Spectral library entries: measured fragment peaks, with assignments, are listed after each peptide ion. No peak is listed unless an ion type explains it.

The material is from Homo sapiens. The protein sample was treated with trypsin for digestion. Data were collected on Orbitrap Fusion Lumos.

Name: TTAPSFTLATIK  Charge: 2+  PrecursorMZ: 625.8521
120.0804[7%] F immonium
129.1018[7%] y1-H2O
130.0858[17%] y1-NH3
141.1018[10%] int AP-CO
147.1125[9%] y1
169.0966[6%] int AP
175.1073[23%] a2
185.0917[100%] b2-H2O
203.1023[19%] b2
256.1290[41%] b3-H2O
361.2445[7%] y3
432.2799[11%] y4
433.2077[5%] int PSFT
480.2814[6%] y9-H2O++
489.2870[58%] y9++
524.8061[8%] y10++
545.3655[10%] y5
546.2936[4%] int PSFTL
617.3275[9%] int PSFTLA
646.4136[16%] y6
793.4802[27%] y7
862.5007[5%] y8-H2O
880.5118[47%] y8
959.5508[7%] y9-H2O
977.5641[93%] y9
1048.6007[28%] y10
Est. probability: 0.99